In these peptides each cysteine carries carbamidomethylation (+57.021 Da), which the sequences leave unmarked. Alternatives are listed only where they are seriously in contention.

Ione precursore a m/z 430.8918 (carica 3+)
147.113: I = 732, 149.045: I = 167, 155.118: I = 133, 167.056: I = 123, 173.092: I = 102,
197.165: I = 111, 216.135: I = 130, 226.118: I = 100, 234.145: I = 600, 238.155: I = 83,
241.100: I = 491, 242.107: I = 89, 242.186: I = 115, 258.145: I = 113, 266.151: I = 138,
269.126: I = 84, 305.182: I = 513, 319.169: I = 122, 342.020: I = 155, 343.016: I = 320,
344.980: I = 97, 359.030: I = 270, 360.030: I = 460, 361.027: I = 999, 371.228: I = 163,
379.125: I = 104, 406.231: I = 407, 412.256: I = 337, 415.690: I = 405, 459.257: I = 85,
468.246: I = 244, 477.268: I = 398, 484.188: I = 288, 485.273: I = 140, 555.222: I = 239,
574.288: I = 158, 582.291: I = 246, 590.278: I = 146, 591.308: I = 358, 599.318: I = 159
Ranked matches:
- KLENNTNATASK (99%)
Elemental formula: C52H91N17O21; Calculated monoisotopic mass: 1289.6575 Da; Share of listed intensity explained: 45%; Backbone bonds with an ion: 10 of 11; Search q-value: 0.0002; Protein's organism: Bombyx mori; Measured neutral mass: 1289.654 Da; Order taken from the database: K1-L2
Peaks accounted for: 147.11 = y1+; 173.09 = int. AT; 216.14 = y2-H2O+; 234.15 = y2+; 242.19 = b2+; 305.18 = y3+; 371.23 = b3+; 406.23 = y4+; 459.26 = y5-H2O+; 468.25 = b4-NH3+; 477.27 = y5+; 485.27 = b4+; 574.29 = y6-NH3+; 582.29 = b5-NH3+; 591.31 = y6+; 599.32 = b5+

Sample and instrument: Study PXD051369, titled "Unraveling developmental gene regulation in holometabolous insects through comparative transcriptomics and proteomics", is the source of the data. Material from Bombyx mori was analysed. The sample: material: whole animal; time: egg, freshly laid (white); stage: egg. Peptides were generated by digestion with trypsin. Acquisition details: instrument Orbitrap Exploris 480, fragmentation HCD.